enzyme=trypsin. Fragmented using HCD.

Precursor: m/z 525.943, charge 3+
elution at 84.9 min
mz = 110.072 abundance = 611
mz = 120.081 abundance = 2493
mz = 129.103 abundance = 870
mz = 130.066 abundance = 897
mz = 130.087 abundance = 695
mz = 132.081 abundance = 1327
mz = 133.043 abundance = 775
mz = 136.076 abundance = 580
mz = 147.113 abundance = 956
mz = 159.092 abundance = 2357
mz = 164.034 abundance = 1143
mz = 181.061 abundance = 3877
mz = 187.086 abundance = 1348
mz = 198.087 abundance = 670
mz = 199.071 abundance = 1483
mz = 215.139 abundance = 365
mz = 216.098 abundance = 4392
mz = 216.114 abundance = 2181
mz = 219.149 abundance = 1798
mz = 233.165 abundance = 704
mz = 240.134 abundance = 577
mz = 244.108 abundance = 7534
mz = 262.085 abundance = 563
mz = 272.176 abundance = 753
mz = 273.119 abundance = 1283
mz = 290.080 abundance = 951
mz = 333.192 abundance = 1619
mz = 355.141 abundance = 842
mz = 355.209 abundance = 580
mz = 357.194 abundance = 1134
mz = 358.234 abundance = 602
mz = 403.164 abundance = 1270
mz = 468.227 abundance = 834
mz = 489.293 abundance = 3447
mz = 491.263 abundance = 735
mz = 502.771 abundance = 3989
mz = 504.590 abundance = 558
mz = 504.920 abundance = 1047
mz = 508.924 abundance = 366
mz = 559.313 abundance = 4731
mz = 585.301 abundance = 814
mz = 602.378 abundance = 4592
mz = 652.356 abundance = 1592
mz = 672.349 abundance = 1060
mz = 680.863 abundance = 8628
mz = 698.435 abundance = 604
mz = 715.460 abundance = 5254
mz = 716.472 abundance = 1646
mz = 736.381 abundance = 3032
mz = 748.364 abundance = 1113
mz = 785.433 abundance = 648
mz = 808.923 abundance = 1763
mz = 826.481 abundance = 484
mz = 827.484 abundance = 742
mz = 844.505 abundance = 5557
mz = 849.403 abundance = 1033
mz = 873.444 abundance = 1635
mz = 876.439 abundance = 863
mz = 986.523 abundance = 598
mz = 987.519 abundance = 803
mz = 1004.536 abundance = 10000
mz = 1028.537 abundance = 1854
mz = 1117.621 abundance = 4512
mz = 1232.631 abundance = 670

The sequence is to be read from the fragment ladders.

The 3+ precursor at m/z 525.943 corresponds to a neutral mass of 1574.807 Da.

y fragments, read from the C-terminus, starting with one water and one proton (19.018):
y1 147.113: +128.095 = K
y2 333.192: +186.079 = W
y3 489.293: +156.101 = R
y4 602.378: +113.085 = L/I
y5 715.460: +113.082 = L/I
y6 844.505: +129.045 = E
y7 1004.536: +160.031 = C(+57.02)
y8 1117.621: +113.085 = L/I
Beyond the last y ion, up to the whole peptide (MH+): 458.19 = residues not identified by this step

b-ion series, N-terminus onward, starting at 1.007 (a proton):
b2 216.098: +215.091 = a mass that would fit N + T, or Q + S
b3 273.119: +57.021 = G

Across the two ladders, b 273.119 to the complement of y 1117.621: 186.08 = W

Combined: [gap 215.091]GWLC(+57.02)ELLRWK. These steps give only the mass of each gap. L is written for L/I.

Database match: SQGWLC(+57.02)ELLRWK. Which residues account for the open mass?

215.091 Da is SQ, whose residues add up to 215.091.
Calculated mass 1574.803 Da; observed 1574.807 Da.

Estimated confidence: secure
Peak labels: 129.103 (y1-H2O), 130.087 (y1-NH3), 133.043 (imm(C(cam))), 147.113 (y1), 159.092 (imm(W)), 198.087 (b2-H2O), 199.071 (b2-NH3), 216.098 (b2), 216.114 (int(GW-CO)), 244.108 (int(GW)), 262.085 (int(C(+57.02)E-CO)), 273.119 (b3), 290.080 (int(C(+57.02)E)), 333.192 (y2), 357.194 (int(GWL)), 358.234 (y5^2+), 403.164 (int(LC(+57.02)E)), 489.293 (y3), 502.771 (y7^2+), 559.313 (y8^2+), 602.378 (y4), 652.356 (y9^2+), 672.349 (y10-NH3^2+), 680.863 (y10^2+), 698.435 (y5-NH3), 715.460 (y5), 736.381 (y11-NH3^2+), 827.484 (y6-NH3), 844.505 (y6), 986.523 (y7-H2O), 1004.536 (y7), 1117.621 (y8)